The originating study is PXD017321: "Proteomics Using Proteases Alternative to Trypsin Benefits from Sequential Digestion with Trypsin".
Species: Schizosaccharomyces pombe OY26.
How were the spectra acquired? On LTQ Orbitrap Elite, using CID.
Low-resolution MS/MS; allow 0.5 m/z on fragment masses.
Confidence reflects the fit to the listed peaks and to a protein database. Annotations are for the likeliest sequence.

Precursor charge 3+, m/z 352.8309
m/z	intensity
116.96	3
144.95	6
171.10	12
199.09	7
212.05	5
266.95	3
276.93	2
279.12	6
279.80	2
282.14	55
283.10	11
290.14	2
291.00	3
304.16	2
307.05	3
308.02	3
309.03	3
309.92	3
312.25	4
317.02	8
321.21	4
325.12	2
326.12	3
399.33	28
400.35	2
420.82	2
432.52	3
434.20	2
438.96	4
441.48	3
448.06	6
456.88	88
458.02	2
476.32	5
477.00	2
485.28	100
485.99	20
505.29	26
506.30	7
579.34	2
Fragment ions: [(579.34, "y4"), (399.33, "y6^2 +SM"), (456.88, "y7^2 +D"), (485.28, "y8^2 +G"), (144.95, "b2 +SG")]
Leading candidate: SGDSMFKRE
Confidence in the match: high, 99%
Monoisotopic mass: 1055.4706 Da | Error: +0.3 ppm | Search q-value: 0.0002 | From protein: Eukaryotic translation initiation factor 3 subunit G (tif35, P78795) | Protein positions: 189-197 | Observed mass: 1055.471 Da